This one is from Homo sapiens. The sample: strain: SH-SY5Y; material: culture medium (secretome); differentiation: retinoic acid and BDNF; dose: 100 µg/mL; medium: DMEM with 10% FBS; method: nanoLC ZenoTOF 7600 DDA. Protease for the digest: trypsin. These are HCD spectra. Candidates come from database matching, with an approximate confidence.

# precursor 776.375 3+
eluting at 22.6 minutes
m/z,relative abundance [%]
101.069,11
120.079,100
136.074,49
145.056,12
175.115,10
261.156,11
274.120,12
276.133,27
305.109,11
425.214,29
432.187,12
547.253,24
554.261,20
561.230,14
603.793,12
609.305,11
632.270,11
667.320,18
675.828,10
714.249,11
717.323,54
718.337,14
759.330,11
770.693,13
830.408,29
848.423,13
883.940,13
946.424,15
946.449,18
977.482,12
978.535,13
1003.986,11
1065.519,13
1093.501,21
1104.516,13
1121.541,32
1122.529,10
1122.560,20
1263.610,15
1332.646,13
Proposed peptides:
1. [Delta:H(2)C(2)]-NYQEAKDAFLGSFLYEYSR, 0.85
Mods: an acetaldehyde adduct on the N-terminus
Intensity explained: 77%
Cleavages seen: 12 of 18
Precursor neutral mass: 2326.103 Da
Matched peaks: y3 = 425.214, y4 = 554.261, y5 = 717.323, y6 = 830.408, y7 = 977.482, y9 = 1121.541, y14 2+ = 848.423, y15 2+ = 883.940, b3 = 432.187, b4 = 561.230, b5 = 632.270, b8 = 946.424, b9 = 1093.501, b9 2+ = 547.253, b10 2+ = 603.793, b11 = 1263.610, b12 2+ = 675.828, y9-NH3 = 1104.516, y10-NH3 2+ = 609.305, y12-NH3 2+ = 718.337, y17-NH3 2+ = 1003.986, b12-H2O = 1332.646, a2 = 276.133, parent-NH3 3+ = 770.693, immonium F = 120.079, immonium Y = 136.074